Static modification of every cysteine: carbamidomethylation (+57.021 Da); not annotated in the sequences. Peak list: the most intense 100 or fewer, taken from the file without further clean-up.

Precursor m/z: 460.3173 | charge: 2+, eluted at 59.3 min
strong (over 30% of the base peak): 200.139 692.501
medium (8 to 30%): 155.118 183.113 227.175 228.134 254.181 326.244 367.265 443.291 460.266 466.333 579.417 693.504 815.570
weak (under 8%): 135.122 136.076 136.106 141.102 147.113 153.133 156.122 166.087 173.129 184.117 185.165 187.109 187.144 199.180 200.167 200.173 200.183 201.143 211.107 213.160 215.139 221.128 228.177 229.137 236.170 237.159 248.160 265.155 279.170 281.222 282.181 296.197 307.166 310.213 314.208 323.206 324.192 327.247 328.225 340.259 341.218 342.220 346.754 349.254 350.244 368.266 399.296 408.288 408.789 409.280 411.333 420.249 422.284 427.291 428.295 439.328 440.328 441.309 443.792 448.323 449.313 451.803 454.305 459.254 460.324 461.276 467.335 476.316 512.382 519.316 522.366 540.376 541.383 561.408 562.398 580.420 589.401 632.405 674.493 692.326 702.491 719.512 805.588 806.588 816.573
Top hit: NILIVLTK(+6.02) [0.99]
Mods: a heavy SILAC label on K8
Elemental formula: C37[13C]6H80N10O11
Calculated mass: 918.6209 Da
Bond coverage: 7 of 7
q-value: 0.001
Source protein: THO complex subunit 2 (THOC2, Q8NI27)
Protein positions: 1122-1129
Residues whose order the peaks leave open: none
Peak labels: 200.14 a2+ | 692.50 y6+ | 579.42 y5+ | 228.13 b2+ | 466.33 y4+ | 367.27 y3+ | 254.18 y2+ | 326.24 internal-LIV | 693.50 y6+ isotope | 227.18 internal-IL | 199.18 internal-IL-CO | 153.13 y1+ | 213.16 internal-IV | 341.22 b3+ | 460.32 precursor++ | 135.12 y1-H2O+ | 580.42 y5+ isotope | 439.33 internal-ILIV | 467.34 y4+ isotope | 185.17 internal-IV-CO | 314.21 internal-VLT | 427.29 internal-IVLT | 327.25 internal-LIV isotope | 236.17 y2-H2O+ | 674.49 y6-H2O+ | 136.11 y1-NH3+ | 215.14 internal-LT | 229.14 b2+ isotope | 349.25 y3-H2O+ | 368.27 y3+ isotope | 805.59 y7+ | 296.20 internal-VLT-H2O | 228.18 internal-IL isotope | 448.32 y4-H2O+ | 340.26 internal-ILI | 454.31 b4+ | 211.11 b2-NH3+ | 187.14 internal-LT-CO | 346.75 y6++ | 451.80 precursor-NH3++ | 561.41 y5-H2O+ | 324.19 b3-NH3+ | 440.33 internal-ILIV isotope | 342.22 b3+ isotope | 323.21 b3-H2O+ | 806.59 y7+ isotope | 428.30 internal-IVLT isotope

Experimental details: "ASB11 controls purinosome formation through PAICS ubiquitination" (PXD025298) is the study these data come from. The origin of the sample is Homo sapiens. The study asks how the E3 ligase adaptor ASB11 controls purinosome formation through ubiquitination of the purine synthesis enzyme PAICS. Cells overexpressing ASB11 (heavy SILAC) or an empty vector (light SILAC) were treated with MG132 and mixed, and ubiquitinated peptides were enriched to map ASB11 substrates. Conditions of this sample: material: kidney cells; treatment: proteasome inhibitor MG132; dose: 1 mM; time: 16 hours; medium: SILAC DMEM with 10% dialyzed fetal bovine serum; extract: K-ε-GG ubiquitin remnant peptide enrichment; method: SILAC (heavy Arg10/Lys6 vs light), Orbitrap Elite; silac mix: ASB11 overexpression (heavy) vs empty vector (light). The sample was digested using trypsin. Fragmentation by HCD.